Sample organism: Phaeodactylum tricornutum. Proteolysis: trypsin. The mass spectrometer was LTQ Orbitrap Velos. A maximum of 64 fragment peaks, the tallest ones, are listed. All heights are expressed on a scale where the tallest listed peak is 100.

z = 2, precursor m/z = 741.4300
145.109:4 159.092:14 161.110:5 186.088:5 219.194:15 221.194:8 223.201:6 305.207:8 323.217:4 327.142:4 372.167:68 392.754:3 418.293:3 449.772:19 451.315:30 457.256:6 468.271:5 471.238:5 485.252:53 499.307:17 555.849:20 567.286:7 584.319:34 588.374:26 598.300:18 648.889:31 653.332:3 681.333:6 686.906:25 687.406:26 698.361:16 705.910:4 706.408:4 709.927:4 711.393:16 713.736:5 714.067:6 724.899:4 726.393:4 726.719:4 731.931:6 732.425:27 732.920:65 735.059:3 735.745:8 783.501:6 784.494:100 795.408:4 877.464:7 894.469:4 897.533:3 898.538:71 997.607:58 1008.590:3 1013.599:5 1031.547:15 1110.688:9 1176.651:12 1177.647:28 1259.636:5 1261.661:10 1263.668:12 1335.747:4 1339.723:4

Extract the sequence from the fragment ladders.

For precursor m/z 741.4300 and charge 2+: neutral mass 1480.845 Da.

y ions in order from the C-terminus, measured from water plus a proton (19.018):
y1 451.315: +432.297 = K(+304.21)
y2 588.374: +137.059 = H
y4 784.494: +196.120 = a gap, perhaps P + V
y5 898.538: +114.044 = N
y6 997.607: +99.069 = V
y7 1110.688: +113.081 = L/I
End of the y ladder to MH+: 371.16 = a stretch of undetermined residues

b series, N-terminal residue first, counted from a proton (1.007):
b2 186.088: +185.081 = a gap, perhaps A + N, or G + Q
b3 372.167: +186.079 = W
b4 485.252: +113.085 = L/I
b5 584.319: +99.067 = V
b6 698.361: +114.042 = N
b7 795.408: +97.047 = P
b8 894.469: +99.061 = V
b9 1031.547: +137.078 = H
Gap between the last b ion and the whole peptide (MH+, less water): 432.30 = K(+304.21)

These singly charged ions give only part of the sequence: [gap 185.081]WLVNPVHK(+304.21). L is written for L/I.

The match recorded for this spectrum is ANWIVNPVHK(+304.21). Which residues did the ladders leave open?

185.081 Da is AN, whose residues add up to 185.080.
The whole peptide comes to 1480.846 Da, against 1480.845 measured.

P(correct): 99%
Interpreted peaks: 451.315 [y1+] | 588.374 [y2+] | 784.494 [y4+] | 898.538 [y5+] | 449.772 [y5++] | 997.607 [y6+] | 499.307 [y6++] | 1110.688 [y7+] | 555.849 [y7++] | 648.889 [y8++] | 705.910 [y9++] | 186.088 [b2+] | 372.167 [b3+] | 485.252 [b4+] | 584.319 [b5+] | 698.361 [b6+] | 795.408 [b7+] | 894.469 [b8+] | 1031.547 [b9+] | 567.286 [b5-NH3+] | 681.333 [b6-NH3+] | 877.464 [b8-NH3+] | 457.256 [a4+] | 732.425 [p-H2O++] | 732.920 [p-NH3++] | 159.092 [W immonium] | 706.408 [y9++ iso1]